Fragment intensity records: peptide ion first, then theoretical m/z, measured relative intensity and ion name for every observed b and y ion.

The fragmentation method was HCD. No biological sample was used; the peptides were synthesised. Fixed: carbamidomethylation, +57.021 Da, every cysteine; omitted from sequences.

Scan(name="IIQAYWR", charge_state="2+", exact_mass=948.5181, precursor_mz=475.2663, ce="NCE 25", mz=[723.357, 595.299, 227.175, 836.441, 524.262, 355.234, 418.724, 362.182, 361.198, 175.119, 426.271], h=[100, 31, 20, 11, 10, 6, 6, 5, 5, 3, 1], ion=["y_5", "y_4", "b_2", "y_6", "y_3", "b_3", "y_6 2+", "y_5 2+", "y_2", "y_1", "b_4"])

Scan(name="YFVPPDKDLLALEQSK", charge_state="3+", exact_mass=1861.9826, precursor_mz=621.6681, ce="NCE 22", mz=[727.398, 311.139, 776.933, 675.367, 410.207, 604.330, 1075.546, 491.246, 594.819, 630.337, 630.346, 788.451, 850.467, 678.872, 538.277, 394.729, 338.187, 962.462, 1188.630, 302.669, 362.203, 481.735, 1259.667, 1259.684, 686.879, 234.145, 507.260, 147.113, 751.401, 1356.737, 1016.562, 858.946, 901.535], h=[100, 43, 29, 21, 16, 12, 8, 8, 6, 5, 5, 5, 5, 4, 3, 3, 3, 3, 2, 1, 1, 1, 1, 1, 1, 1, 1, 1, 1, 1, 1, 1, 1], ion=["y_13 2+", "b_2", "y_14 2+", "y_6", "b_3", "y_5", "b_9", "y_4", "b_10 2+", "b_11 2+", "y_11 2+", "y_7", "y_15 2+", "y_12 2+", "b_9 2+", "y_7 2+", "y_6 2+", "b_8", "b_10", "y_5 2+", "y_3", "b_8 2+", "b_11", "y_11", "b_12 2+", "y_2", "b_4", "y_1", "b_13 2+", "y_12", "y_9", "b_15 2+", "y_8"])

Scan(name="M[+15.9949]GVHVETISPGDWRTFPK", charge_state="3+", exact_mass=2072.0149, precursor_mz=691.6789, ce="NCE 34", mz=[147.113, 552.285, 1103.563, 770.350, 244.166, 834.462, 1006.510, 417.735, 915.436, 595.801, 441.191, 816.923, 205.064, 767.388, 304.133, 970.466, 1190.595, 540.260, 669.302], h=[100, 70, 69, 65, 61, 59, 30, 24, 23, 21, 21, 18, 17, 17, 17, 17, 17, 16, 13], ion=["y_1", "y_9 2+", "y_9", "b_7", "y_2", "y_6", "y_8", "y_6 2+", "b_16 2+", "y_10 2+", "b_4", "y_14 2+", "b_2", "y_13 2+", "b_3", "b_9", "y_10", "b_5", "b_6"])

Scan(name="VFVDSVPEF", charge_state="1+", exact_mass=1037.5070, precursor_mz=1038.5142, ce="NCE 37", mz=[247.144, 392.182, 346.213, 295.129, 461.239, 548.271, 166.086, 491.250], h=[100, 32, 10, 6, 6, 4, 4, 1], ion=["b_2", "y_3", "b_3", "y_2", "b_4", "b_5", "y_1", "y_4"])

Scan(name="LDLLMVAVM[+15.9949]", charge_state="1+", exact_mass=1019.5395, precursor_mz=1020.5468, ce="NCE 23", mz=[756.432, 685.395, 855.501, 435.227, 586.327, 566.268, 336.159, 455.286, 265.122, 342.202, 679.352, 166.053, 792.436, 229.118], h=[100, 81, 80, 31, 27, 19, 11, 7, 6, 6, 5, 4, 2, 1], ion=["b_7", "b_6", "b_8", "y_4", "b_5", "y_5", "y_3", "b_4", "y_2", "b_3", "y_6", "y_1", "y_7", "b_2"])

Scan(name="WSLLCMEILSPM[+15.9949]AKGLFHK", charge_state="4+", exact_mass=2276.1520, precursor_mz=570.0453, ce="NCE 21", mz=[622.845, 566.303, 679.387, 920.400, 743.908, 522.787, 453.260, 660.317, 791.358, 1033.484, 415.566, 500.287, 809.428, 387.203, 630.993], h=[100, 70, 61, 31, 23, 21, 18, 17, 9, 9, 7, 6, 6, 5, 3], ion=["y_11 2+", "y_10 2+", "y_12 2+", "b_7", "y_13 2+", "y_9 2+", "y_12 3+", "b_5", "b_6", "b_8", "y_11 3+", "b_4", "y_14 2+", "b_3", "y_16 3+"])

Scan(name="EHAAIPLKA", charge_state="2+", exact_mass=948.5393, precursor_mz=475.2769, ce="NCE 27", mz=[428.287, 522.267, 683.445, 267.109, 218.150, 732.404, 409.183, 410.756, 338.146, 612.408, 619.320, 541.371, 430.753, 310.164, 331.234, 820.504], h=[100, 96, 79, 73, 61, 55, 35, 34, 29, 27, 22, 16, 13, 8, 5, 1], ion=["y_4", "b_5", "y_7", "b_2", "y_2", "b_7", "b_4", "y_8 2+", "b_3", "y_6", "b_6", "y_5", "b_8 2+", "b_6 2+", "y_3", "y_8"])

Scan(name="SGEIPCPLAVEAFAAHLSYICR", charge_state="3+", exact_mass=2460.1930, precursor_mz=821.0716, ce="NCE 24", mz=[274.103, 1038.014, 387.187, 909.472, 145.061, 989.487, 811.413, 804.404, 948.472, 1019.509, 1308.652, 698.329, 1237.615, 175.119, 1437.694, 768.885, 1090.546, 860.946, 654.830, 644.271, 335.150, 484.240], h=[100, 63, 32, 28, 10, 6, 4, 4, 4, 3, 3, 3, 3, 3, 2, 2, 2, 2, 2, 1, 1, 1], ion=["b_3", "y_18 2+", "b_4", "y_16 2+", "b_2", "y_17 2+", "y_6", "y_14 2+", "y_7", "y_8", "y_11", "y_5", "y_10", "y_1", "y_12", "y_13 2+", "y_9", "y_15 2+", "y_11 2+", "b_6", "y_2", "b_5"])

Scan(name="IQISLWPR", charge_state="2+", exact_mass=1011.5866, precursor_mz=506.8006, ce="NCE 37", mz=[771.451, 658.367, 242.150, 272.172, 458.251, 899.510, 571.335, 175.119, 355.234, 741.429, 286.171], h=[100, 64, 42, 27, 16, 16, 11, 10, 2, 1, 1], ion=["y_6", "y_5", "b_2", "y_2", "y_3", "y_7", "y_4", "y_1", "b_3", "b_6", "y_4 2+"])

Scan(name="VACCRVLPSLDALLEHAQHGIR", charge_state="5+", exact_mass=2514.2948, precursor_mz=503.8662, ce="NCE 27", mz=[530.786, 680.360, 587.328, 859.428, 552.965, 622.847, 474.244, 681.379, 522.260, 409.723, 636.315, 430.217, 373.675, 780.418, 391.888, 671.834, 415.567, 354.193, 746.344, 453.909, 345.224, 736.902, 478.744, 818.438, 482.283, 828.944, 610.342, 324.141, 175.119, 331.143], h=[100, 65, 46, 44, 44, 39, 36, 30, 28, 28, 24, 20, 19, 19, 18, 17, 14, 14, 13, 10, 9, 9, 9, 6, 6, 6, 5, 4, 4, 4], ion=["y_9 2+", "y_12 2+", "y_10 2+", "b_7", "y_15 3+", "y_11 2+", "y_8 2+", "y_6", "b_9 2+", "y_7 2+", "b_11 2+", "b_7 2+", "b_6 2+", "y_14 2+", "y_10 3+", "b_12 2+", "y_11 3+", "y_9 3+", "b_6", "y_12 3+", "y_3", "y_13 2+", "b_8 2+", "y_7", "y_4", "y_15 2+", "y_5", "b_5 2+", "y_1", "b_3"])

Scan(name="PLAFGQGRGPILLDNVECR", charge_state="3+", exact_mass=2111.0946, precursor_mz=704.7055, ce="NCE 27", mz=[951.486, 915.968, 842.433, 1008.028, 211.144, 282.181, 677.304, 792.331, 604.351, 905.415, 547.809, 335.150, 813.923, 749.893, 718.406, 1018.499, 429.250, 464.192, 563.261, 660.893, 1207.695, 884.474, 491.267, 775.428, 1285.657, 175.119, 442.741, 414.230, 827.452, 1094.611], h=[100, 41, 31, 25, 24, 18, 12, 11, 8, 7, 7, 5, 5, 4, 4, 4, 3, 3, 2, 2, 2, 2, 2, 2, 1, 1, 1, 1, 1, 1], ion=["y_17 2+", "y_16 2+", "y_15 2+", "y_18 2+", "b_2", "b_3", "y_5", "y_6", "b_12 2+", "y_7", "b_11 2+", "y_2", "y_14 2+", "y_13 2+", "b_14 2+", "y_8", "b_4", "y_3", "y_4", "b_13 2+", "b_12", "b_9", "b_10 2+", "b_15 2+", "y_11", "y_1", "b_9 2+", "b_8 2+", "b_8", "b_11"])